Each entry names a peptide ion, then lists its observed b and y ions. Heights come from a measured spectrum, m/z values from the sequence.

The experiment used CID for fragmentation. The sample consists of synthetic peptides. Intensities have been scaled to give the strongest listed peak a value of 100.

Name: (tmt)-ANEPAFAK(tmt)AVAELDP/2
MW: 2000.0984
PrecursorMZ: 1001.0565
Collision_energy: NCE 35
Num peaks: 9
544.293 3 b3
644.377 2 b8^2
679.895 3 b9^2
729.429 6 b10^2
764.948 5 b11^2
829.469 9 b12^2
886.011 13 b13^2
943.525 100 b14^2
1457.820 2 y12

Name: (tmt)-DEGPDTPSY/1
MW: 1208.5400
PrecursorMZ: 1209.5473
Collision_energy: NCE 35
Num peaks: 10
345.197 3 b1
474.240 10 b2
531.261 6 b3
628.314 1 b4
736.315 2 y7
743.341 100 b5
844.389 31 b6
865.357 2 y8
941.441 1 b7
1028.473 8 b8

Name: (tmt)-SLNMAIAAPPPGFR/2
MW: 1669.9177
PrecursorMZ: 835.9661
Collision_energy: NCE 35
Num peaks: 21
317.202 7 b1
322.187 1 y2
430.286 11 b2
476.262 5 y4
544.329 21 b3
573.314 9 y5
670.367 100 y6
675.370 24 b4
741.404 30 y7
746.407 52 b5
812.441 38 y8
859.491 40 b6
925.525 26 y9
930.528 58 b7
996.562 25 y10
1001.565 87 b8
1098.618 4 b9
1127.603 14 y11
1241.646 16 y12
1354.730 8 y13
1496.813 1 b13

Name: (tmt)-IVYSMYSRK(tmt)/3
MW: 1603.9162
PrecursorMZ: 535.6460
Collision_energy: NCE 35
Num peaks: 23
188.642 10 y1^2
266.692 4 y2^2
310.208 4 y3^2
343.254 33 b1
376.276 91 y1
391.740 7 y4^2
442.323 29 b2
457.260 15 y5^2
500.776 29 y6^2
582.308 41 y7^2
605.386 29 b3
615.331 49 b8^2
619.409 10 y3
631.842 100 y8^2
692.418 57 b4
782.472 3 y4
823.459 57 b5
913.513 19 y5
986.522 11 b6
1000.545 3 y6
1073.554 5 b7
1163.608 3 y7
1262.677 1 y8

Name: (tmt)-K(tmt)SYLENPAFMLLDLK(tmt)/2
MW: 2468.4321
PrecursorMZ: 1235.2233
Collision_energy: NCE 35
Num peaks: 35
376.276 11 y1
489.360 91 y2
587.428 24 b1
604.387 21 y3
645.877 3 b7^2
674.460 14 b2
681.395 28 b8^2
717.471 16 y4
754.929 40 b9^2
820.450 37 b10^2
830.555 19 y5
837.523 23 b3
876.992 23 b11^2
933.534 5 b12^2
950.608 33 b4
961.595 25 y6
991.047 51 b13^2
1047.589 6 b14^2
1079.650 77 b5
1108.664 23 y7
1179.701 10 y8
1193.693 100 b6
1276.754 67 y9
1290.746 6 b7
1361.783 16 b8
1390.797 43 y10
1508.851 26 b9
1519.839 17 y11
1632.923 13 y12
1639.892 19 b10
1752.976 23 b11
1795.987 9 y13
1866.060 20 b12
1883.019 22 y14
1981.087 80 b13

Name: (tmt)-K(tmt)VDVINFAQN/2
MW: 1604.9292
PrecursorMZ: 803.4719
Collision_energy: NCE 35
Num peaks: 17
261.119 2 y2
332.156 2 y3
479.225 3 y4
507.342 13 b5^2
564.363 46 b6^2
587.428 11 b1
593.268 3 y5
637.897 100 b7^2
673.416 88 b8^2
686.497 8 b2
706.352 2 y6
900.592 8 b4
1013.676 15 b5
1019.516 1 y9
1127.719 7 b6
1274.787 3 b7
1345.824 5 b8

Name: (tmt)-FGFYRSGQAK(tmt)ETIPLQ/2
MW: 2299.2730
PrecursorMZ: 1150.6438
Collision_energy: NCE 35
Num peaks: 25
357.213 2 y3
581.328 1 b3
744.392 1 b4
800.954 8 b10^2
865.475 28 b11^2
900.493 4 b5
915.999 65 b12^2
962.528 3 y15^2
972.541 100 b13^2
987.525 1 b6
1021.067 11 b14^2
1044.546 3 b7
1057.646 2 y7
1077.609 44 b15^2
1128.683 7 y8
1172.605 2 b8
1243.642 2 b9
1313.763 1 y10
1400.795 1 y11
1556.896 1 y12
1600.900 1 b10
1729.943 1 b11
1830.990 2 b12
1924.049 1 y15
1944.074 10 b13

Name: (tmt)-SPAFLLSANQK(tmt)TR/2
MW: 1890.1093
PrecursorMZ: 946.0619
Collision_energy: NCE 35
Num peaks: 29
317.202 24 b1
414.255 2 b2
473.785 9 y6^2
485.292 16 b3
517.301 2 y7^2
573.843 5 y8^2
630.385 5 y9^2
632.361 34 b4
633.424 14 y3
703.919 5 y10^2
739.438 4 y11^2
745.445 46 b5
761.483 11 y4
787.964 100 y12^2
808.482 9 b11^2
858.529 70 b6
875.526 19 y5
946.563 2 y6
1016.598 13 b8
1033.595 58 y7
1130.641 11 b9
1146.679 53 y8
1258.699 5 b10
1259.763 33 y9
1406.832 16 y10
1477.869 5 y11
1574.922 87 y12
1615.957 4 b11
1717.005 14 b12

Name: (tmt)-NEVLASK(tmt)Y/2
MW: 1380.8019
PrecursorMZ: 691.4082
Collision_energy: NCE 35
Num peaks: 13
344.213 27 b1
473.256 100 b2
539.339 20 y2
572.324 87 b3
600.871 55 b7^2
626.371 55 y3
685.408 24 b4
697.408 42 y4
756.445 41 b5
810.492 86 y5
843.477 14 b6
909.561 61 y6
1038.603 21 y7

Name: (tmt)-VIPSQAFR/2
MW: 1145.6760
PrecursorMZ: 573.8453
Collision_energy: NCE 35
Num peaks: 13
175.119 6 y1
322.187 2 y2
329.239 57 b1
393.224 2 y3
442.323 72 b2
521.283 2 y4
608.315 7 y5
626.407 6 b4
705.368 100 y6
754.466 15 b5
818.452 66 y7
825.503 31 b6
972.572 20 b7

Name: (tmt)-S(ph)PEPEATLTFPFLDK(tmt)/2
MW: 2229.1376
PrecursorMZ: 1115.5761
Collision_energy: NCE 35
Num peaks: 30
376.276 17 y1
397.169 7 b1
491.303 3 y2
604.387 3 y3
605.358 2 y8^2
623.264 12 b3
691.400 1 y10^2
720.317 1 b4
751.455 5 y4
755.921 3 y11^2
804.448 3 y12^2
848.508 28 y5
849.359 13 b5
868.969 2 y13^2
917.495 3 y14^2
920.396 7 b6
995.576 12 y6
1021.444 100 b7
1096.624 9 y7
1134.528 3 b8
1209.708 7 y8
1235.576 2 b9
1310.756 7 y9
1381.793 8 y10
1382.644 7 b10
1510.835 1 y11
1607.888 17 y12
1739.849 2 b13
1833.984 13 y14
1854.876 4 b14

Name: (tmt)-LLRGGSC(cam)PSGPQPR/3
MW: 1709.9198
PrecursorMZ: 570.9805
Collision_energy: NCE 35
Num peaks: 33
175.119 2 y1
272.172 7 y2
306.723 6 b3^2
335.234 1 b4^2
343.254 5 b1
363.745 2 b5^2
369.698 11 y7^2
407.261 4 b6^2
449.714 4 y8^2
456.338 7 b2
487.276 26 b7^2
497.283 11 y4
521.740 2 y10^2
535.803 6 b8^2
550.251 6 y11^2
554.305 22 y5
579.319 9 b9^2
607.829 26 b10^2
612.439 1 b3
628.302 1 y12^2
641.337 12 y6
656.356 5 b11^2
684.844 8 y13^2
720.385 100 b12^2
738.389 56 y7
768.911 9 b13^2
813.514 1 b6
898.420 4 y8
973.545 2 b7
985.452 1 y9
1042.474 1 y10
1099.495 4 y11
1214.651 1 b10

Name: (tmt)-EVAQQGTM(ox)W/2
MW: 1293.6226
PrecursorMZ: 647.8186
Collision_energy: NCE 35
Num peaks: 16
205.097 3 y1
352.133 17 y2
359.213 4 b1
453.180 5 y3
458.281 12 b2
510.202 16 y4
529.318 23 b3
638.260 100 y5
657.377 27 b4
766.319 17 y6
785.435 32 b5
837.356 8 y7
842.457 12 b6
936.424 4 y8
943.505 27 b7
1090.540 21 b8

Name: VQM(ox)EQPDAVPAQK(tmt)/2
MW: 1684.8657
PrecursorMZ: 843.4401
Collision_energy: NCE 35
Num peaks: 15
375.170 3 b3
376.276 5 y1
504.334 7 y2
527.808 1 y8^2
632.271 29 b5
672.424 100 y4
729.877 3 y11^2
771.493 11 y5
793.906 3 y12^2
915.388 7 b8
1014.456 55 b9
1054.609 67 y8
1182.668 4 y9
1310.604 3 b12
1311.711 6 y10